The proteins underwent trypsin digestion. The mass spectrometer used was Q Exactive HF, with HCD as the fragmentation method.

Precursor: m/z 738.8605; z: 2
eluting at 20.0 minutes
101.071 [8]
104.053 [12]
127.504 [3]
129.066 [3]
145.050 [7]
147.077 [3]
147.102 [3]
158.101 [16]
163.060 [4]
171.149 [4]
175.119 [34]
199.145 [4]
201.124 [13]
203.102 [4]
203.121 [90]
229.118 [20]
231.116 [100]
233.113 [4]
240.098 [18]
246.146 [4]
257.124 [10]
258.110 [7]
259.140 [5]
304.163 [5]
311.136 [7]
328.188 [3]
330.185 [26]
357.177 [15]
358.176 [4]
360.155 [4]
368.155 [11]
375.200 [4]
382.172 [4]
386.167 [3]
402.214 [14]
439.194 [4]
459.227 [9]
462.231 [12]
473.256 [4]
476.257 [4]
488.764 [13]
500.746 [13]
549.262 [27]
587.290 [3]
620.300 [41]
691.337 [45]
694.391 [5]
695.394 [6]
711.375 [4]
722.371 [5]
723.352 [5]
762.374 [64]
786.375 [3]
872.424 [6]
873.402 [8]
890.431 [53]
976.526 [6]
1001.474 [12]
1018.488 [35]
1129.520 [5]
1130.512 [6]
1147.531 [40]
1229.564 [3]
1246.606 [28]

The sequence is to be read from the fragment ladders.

The neutral mass calculated from the precursor m/z 738.8605 and charge 2+ is 1475.706 Da.

y ladder from the C-terminus, baseline water + proton = 19.018:
y1 175.119: +156.101 = R
y2 304.163: +129.044 = E
y3 375.200: +71.037 = A
y4 462.231: +87.031 = S
y5 549.262: +87.031 = S
y6 620.300: +71.038 = A
y7 691.337: +71.037 = A
y8 762.374: +71.037 = A
y9 890.431: +128.057 = Q
y10 1018.488: +128.057 = Q
y11 1147.531: +129.043 = E
y12 1246.606: +99.075 = V
Gap from the last y ion to MH+: 230.11 = a gap consistent with E + T, or M + V

For the b series, read from the N-terminus and start from a proton (1.007):
b2 231.116: +230.109 = a gap consistent with E + T, or M + V
b3 330.185: +99.069 = V
b4 459.227: +129.042 = E
b5 587.290: +128.063 = Q
b7 786.375: +199.085 = a gap consistent with A + Q

That gives [gap 230.109]VEQQAAASSAER; these steps do not settle the rest.

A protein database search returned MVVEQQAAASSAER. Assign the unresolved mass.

230.109: MV, 230.109 by calculation
The whole peptide comes to 1475.704 Da, against 1475.706 measured.

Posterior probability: 99%
Annotation:
mz,ion
101.071,immonium Q
104.053,immonium M
171.149,int(VV-CO)
175.119,y1
199.145,int(VV)
201.124,int(VE-CO)
203.121,a2
229.118,int(VE)
231.116,b2
240.098,int(EQ-H2O)
257.124,int(QQ)
258.110,int(EQ)
304.163,y2
328.188,int(VVE)
330.185,b3
357.177,int(VEQ)
358.176,y3-NH3
368.155,int(EQQ-H2O)
375.200,y3
386.167,int(EQQ)
459.227,b4
462.231,y4
500.746,y10-H2O²⁺
549.262,y5
587.290,b5
620.300,y6
691.337,y7
762.374,y8
786.375,b7
872.424,y9-H2O
873.402,y9-NH3
890.431,y9
1018.488,y10
1129.520,y11-H2O
1130.512,y11-NH3
1147.531,y11
1246.606,y12